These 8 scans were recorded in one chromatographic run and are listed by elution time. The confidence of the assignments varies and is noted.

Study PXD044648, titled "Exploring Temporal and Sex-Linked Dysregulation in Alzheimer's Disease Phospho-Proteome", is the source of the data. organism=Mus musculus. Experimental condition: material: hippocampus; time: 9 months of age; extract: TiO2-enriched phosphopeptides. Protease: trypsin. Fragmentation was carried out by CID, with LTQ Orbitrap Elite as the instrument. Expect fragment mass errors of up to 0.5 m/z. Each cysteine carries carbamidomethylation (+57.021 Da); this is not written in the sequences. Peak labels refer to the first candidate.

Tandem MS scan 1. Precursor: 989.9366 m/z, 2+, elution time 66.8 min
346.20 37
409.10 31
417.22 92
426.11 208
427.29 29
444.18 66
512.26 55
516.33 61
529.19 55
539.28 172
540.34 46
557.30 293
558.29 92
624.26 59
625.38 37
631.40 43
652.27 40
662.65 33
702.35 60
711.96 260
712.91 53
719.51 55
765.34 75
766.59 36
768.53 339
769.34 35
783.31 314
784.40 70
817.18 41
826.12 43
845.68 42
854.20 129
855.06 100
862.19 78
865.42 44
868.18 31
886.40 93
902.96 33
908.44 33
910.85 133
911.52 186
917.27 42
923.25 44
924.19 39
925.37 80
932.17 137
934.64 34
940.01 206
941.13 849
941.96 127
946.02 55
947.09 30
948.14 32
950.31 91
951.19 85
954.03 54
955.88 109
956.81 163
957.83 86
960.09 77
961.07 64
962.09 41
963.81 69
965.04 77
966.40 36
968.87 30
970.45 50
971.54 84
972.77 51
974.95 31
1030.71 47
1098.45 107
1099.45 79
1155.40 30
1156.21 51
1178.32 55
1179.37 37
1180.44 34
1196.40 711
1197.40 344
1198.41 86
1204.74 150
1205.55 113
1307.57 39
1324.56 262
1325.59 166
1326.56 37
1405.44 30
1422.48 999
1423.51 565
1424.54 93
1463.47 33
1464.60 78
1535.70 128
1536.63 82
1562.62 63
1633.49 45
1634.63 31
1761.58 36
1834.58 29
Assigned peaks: none
Proposed peptides: unknown
Neutral mass: 1977.859 Da

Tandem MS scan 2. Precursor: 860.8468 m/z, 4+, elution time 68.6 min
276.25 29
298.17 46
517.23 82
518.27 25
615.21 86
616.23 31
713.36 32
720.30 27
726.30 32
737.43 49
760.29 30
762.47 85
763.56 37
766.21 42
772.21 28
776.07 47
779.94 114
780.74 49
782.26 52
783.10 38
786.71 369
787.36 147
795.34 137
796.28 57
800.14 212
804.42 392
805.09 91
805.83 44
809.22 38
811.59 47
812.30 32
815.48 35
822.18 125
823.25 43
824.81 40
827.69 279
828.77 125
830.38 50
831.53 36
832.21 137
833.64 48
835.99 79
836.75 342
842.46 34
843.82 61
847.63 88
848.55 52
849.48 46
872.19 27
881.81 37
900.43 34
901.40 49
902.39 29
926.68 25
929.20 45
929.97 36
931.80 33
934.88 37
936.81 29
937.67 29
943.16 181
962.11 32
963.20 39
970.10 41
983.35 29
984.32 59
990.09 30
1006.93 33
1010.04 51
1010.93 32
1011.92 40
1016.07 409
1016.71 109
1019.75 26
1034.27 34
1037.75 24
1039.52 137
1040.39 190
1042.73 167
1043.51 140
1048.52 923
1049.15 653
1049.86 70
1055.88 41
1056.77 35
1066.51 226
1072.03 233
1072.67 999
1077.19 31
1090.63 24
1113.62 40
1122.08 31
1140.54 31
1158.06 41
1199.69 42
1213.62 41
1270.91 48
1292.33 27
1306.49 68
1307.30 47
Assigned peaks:
y2 276.25
b3 298.17
y5-H3PO4 517.23
y5-H3PO4 isotope 518.27
y5 615.21
y5 isotope 616.23
y7-H2O 812.30
y7 830.38
parent-H3PO4++++ 836.75
b21+++ or y15-H3PO4++ 847.63
y8 901.40
y8 isotope 902.39
b24+++ 943.16
y26+++ 1048.52
y27+++ 1072.03
y11 1292.33
Proposed peptides:
#1 LLAPEDVKQS[+79.9663]PDEFCHSDFEDASQGS[+79.9663]DTR 0.70
#2 LLAPEDVKQS[+79.9663]PDEFCHSDFEDASQGSDT[+79.9663]R 0.15
#3 other 0.15
Neutral mass: 3439.358 Da

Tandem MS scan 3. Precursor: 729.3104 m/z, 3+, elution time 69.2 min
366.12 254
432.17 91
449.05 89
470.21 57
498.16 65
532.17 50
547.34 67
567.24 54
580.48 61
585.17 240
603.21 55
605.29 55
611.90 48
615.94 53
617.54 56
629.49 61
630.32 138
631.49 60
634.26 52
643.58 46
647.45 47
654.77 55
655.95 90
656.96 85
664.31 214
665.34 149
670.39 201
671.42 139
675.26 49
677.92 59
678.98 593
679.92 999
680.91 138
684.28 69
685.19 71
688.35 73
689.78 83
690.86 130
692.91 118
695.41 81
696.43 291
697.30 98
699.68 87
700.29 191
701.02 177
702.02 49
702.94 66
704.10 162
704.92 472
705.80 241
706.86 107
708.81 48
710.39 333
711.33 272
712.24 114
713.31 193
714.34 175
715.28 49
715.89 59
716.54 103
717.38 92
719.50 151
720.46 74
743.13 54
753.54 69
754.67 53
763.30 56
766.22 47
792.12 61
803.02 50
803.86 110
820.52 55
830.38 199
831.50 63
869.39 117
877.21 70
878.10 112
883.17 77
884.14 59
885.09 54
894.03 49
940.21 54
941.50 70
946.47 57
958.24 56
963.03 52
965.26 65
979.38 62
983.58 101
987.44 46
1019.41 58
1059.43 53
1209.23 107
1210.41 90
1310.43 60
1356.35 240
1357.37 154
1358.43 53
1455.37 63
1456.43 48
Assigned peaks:
y7++ 366.12
y4 432.17
b4 449.05
y5 547.34
b11++ 605.29
y6 634.26
b6 664.31
b12++ 678.98
y13-H2O++ 695.41
y13++ 704.10
y7-H2O 713.31
b13-H2O++ 719.50
y8 830.38
y8 isotope 831.50
y16++ 869.39
b16++ 878.10
b18++ 963.03
b9 965.26
b11 1209.23
b11 isotope 1210.41
b12 1356.35
b12 isotope 1357.37
Proposed peptides:
#1 AS[+79.9663]PITNDGEDEFVPSDGLDK 0.98
Modifications: phosphorylation on S2; Error: -0.3 ppm; Bond coverage: 11 of 19; Neutral mass: 2184.909 Da

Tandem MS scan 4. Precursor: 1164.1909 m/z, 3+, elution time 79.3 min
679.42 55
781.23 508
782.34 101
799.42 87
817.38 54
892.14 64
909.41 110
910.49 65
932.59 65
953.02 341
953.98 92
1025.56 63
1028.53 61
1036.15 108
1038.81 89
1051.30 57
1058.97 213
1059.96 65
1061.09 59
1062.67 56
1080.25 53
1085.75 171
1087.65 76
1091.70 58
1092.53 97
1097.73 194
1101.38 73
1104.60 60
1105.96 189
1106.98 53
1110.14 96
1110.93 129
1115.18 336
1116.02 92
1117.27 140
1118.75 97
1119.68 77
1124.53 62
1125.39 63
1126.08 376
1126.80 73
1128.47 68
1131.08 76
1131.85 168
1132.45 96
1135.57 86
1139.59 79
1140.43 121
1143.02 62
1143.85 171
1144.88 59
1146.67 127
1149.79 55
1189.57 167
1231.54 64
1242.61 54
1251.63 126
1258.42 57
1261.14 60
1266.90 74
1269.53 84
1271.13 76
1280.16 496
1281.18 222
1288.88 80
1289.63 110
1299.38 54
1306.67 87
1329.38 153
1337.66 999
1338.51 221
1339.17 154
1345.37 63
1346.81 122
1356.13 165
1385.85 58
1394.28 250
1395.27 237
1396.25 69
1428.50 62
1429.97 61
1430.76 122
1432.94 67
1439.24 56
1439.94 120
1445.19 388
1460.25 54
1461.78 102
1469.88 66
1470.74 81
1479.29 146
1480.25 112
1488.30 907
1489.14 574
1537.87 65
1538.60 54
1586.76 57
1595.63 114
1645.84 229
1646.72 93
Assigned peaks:
y7 781.23
y7 isotope 782.34
b8-H2O 799.42
b8 817.38
y16++ 909.41
b9 932.59
y17++ 953.02
y19++ 1058.97
y31+++ 1097.73
y21-H3PO4++ 1110.14
parent-H3PO4+++ 1131.85
b22++ 1132.45
y23++ 1251.63
y24++ 1280.16
b26-H3PO4++ 1306.67
y25++ 1337.66
y26++ or y12 1394.28
b15-NH3 1470.74
y28++ 1488.30
y29++ 1537.87
y30++ or b31-H3PO4++ 1595.63
y31++ 1645.84
Proposed peptides:
#1 TVTDVSTIDGNAAELVSGRPLS[+79.9663]DTTEPSS[+79.9663]PEGK 0.35
#2 TVTDVSTIDGNAAELVSGRPLSDT[+79.9663]TEPSS[+79.9663]PEGK 0.20
#3 TVTDVSTIDGNAAELVS[+79.9663]GRPLSDTTEPSS[+79.9663]PEGK 0.15
#4 TVTDVSTIDGNAAELVSGRPLSDTT[+79.9663]EPSS[+79.9663]PEGK 0.15
#5 other 0.15
Neutral mass: 3489.551 Da

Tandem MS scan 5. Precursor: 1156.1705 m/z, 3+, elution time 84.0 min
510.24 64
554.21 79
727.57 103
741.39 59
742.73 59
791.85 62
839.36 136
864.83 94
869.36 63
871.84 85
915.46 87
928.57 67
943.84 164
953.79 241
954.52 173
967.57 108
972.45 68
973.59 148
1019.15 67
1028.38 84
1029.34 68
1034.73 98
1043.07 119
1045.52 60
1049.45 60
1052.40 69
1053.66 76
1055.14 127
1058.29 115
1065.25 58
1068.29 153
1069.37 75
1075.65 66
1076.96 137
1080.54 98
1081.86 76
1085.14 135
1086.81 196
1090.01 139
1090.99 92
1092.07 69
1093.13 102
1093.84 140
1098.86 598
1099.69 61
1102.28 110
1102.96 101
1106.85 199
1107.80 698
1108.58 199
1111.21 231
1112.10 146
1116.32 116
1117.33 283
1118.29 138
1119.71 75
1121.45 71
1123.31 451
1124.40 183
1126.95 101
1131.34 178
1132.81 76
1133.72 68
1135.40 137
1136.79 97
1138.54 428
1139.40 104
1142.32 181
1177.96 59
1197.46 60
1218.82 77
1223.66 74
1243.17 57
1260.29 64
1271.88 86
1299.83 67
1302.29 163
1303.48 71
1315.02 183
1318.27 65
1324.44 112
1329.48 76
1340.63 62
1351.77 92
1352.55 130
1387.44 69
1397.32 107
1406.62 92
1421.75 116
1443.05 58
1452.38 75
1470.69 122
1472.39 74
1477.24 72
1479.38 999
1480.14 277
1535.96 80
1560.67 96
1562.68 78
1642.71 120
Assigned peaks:
b5 510.24
y13++ 727.57
y7-H3PO4 741.39
y7 839.36
b18++ 943.84
y17++ 953.79
b20++ 1043.07
y9 1080.54
b21++ 1086.81
y20++ 1119.71
parent-H3PO4+++ 1123.31
y11-H3PO4 1197.46
y23++ 1302.29
b25++ 1315.02
y24++ 1352.55
b27++ 1406.62
y27++ 1479.38
y28++ 1535.96
b15 1560.67
Proposed peptides:
#1 DLPAIPGVTS[+79.9663]PTSDEPPMQASQSQLPSS[+79.9663]PEDK 0.60
#2 DLPAIPGVTS[+79.9663]PTSDEPPMQASQSQLPS[+79.9663]SPEDK 0.10
#3 other 0.30
Neutral mass: 3465.490 Da

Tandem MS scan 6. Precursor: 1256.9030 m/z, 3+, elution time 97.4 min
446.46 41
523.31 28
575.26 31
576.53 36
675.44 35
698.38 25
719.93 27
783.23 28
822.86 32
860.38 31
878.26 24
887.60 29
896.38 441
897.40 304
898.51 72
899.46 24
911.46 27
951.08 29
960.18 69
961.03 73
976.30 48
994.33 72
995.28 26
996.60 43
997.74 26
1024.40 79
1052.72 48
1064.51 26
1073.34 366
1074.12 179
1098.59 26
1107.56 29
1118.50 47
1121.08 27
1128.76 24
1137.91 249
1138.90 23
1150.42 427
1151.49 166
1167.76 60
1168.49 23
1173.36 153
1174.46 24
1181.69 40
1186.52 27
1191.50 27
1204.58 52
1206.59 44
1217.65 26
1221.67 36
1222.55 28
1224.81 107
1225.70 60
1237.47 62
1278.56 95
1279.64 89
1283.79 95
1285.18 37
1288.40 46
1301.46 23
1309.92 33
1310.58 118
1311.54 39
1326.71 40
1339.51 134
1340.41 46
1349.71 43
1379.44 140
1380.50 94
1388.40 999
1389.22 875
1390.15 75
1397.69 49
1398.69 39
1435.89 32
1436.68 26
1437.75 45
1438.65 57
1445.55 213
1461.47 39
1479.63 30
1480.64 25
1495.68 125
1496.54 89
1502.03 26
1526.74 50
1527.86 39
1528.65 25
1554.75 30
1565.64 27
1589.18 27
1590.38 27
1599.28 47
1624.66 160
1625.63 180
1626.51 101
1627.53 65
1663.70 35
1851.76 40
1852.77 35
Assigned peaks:
y5 575.26
b9-H3PO4 896.38
b9-H3PO4 isotope 897.40
b9 994.33
b9 isotope 995.28
y21++ or b10-H2O 1073.34
y22++ 1137.91
y10 1150.42
y10 isotope 1151.49
y23++ 1173.36
b11-H2O 1186.52
y11 1221.67
y11 isotope 1222.55
y12 1278.56
y12 isotope 1279.64
b26++ 1310.58
b13-H3PO4 1326.71
y26++ or y27-H3PO4++ 1339.51
y27-H2O++ or y27-NH3++ 1379.44
y27++ 1388.40
b14-H3PO4 1397.69
b14-H3PO4 isotope 1398.69
b14 1495.68
b14 isotope 1496.54
b15-H3PO4 1526.74
b15-H3PO4 isotope 1527.86
b15 1624.66
b15 isotope 1625.63
Proposed peptides:
#1 EGS[+79.9663]LGDELLPLGYAEPEPQEGASAGAPS[+79.9663]PTLELASR 0.80
#2 EGS[+79.9663]LGDELLPLGYAEPEPQEGASAGAPSPT[+79.9663]LELASR 0.10
Neutral mass: 3767.687 Da

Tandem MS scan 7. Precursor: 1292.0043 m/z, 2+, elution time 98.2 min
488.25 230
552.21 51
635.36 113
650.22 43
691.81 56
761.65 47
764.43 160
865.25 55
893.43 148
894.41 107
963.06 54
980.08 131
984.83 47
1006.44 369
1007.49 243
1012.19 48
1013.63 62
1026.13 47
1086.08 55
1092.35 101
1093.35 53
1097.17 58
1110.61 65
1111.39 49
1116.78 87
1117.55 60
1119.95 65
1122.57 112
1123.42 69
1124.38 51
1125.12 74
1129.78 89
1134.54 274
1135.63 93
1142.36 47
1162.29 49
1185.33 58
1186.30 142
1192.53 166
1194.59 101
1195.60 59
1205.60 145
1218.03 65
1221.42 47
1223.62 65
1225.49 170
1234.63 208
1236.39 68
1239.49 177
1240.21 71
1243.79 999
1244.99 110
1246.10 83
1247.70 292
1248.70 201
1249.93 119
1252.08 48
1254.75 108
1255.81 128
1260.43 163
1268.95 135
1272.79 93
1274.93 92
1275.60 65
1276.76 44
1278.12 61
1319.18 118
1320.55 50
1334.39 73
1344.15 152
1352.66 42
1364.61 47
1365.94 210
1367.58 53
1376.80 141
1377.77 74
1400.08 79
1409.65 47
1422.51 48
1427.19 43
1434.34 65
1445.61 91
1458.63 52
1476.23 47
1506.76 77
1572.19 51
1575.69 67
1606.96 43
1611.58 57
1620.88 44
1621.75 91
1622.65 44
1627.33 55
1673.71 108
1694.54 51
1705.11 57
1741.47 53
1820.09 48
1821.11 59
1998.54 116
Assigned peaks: none
Proposed peptides: unassigned
Neutral mass: 2581.994 Da

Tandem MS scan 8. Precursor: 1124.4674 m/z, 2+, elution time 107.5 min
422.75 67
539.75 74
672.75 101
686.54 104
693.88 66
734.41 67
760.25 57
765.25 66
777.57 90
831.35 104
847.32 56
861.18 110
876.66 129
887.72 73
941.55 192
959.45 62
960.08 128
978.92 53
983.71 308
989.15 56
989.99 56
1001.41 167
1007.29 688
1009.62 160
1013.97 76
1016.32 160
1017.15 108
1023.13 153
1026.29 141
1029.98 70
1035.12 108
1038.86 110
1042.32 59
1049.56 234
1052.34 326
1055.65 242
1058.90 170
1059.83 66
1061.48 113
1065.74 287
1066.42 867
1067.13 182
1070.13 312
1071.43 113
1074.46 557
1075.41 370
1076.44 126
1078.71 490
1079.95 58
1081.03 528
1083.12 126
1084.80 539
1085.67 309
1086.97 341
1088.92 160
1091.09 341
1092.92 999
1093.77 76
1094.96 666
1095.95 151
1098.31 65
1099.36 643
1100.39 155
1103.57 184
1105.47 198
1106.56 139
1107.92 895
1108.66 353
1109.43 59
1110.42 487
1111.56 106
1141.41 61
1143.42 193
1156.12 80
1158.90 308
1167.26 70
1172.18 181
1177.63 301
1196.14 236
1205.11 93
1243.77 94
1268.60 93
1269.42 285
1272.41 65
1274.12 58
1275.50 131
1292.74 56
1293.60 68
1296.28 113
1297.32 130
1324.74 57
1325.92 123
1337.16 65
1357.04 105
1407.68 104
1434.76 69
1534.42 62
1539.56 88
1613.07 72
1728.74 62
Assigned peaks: none
Proposed peptides: unidentified
Neutral mass: 2246.920 Da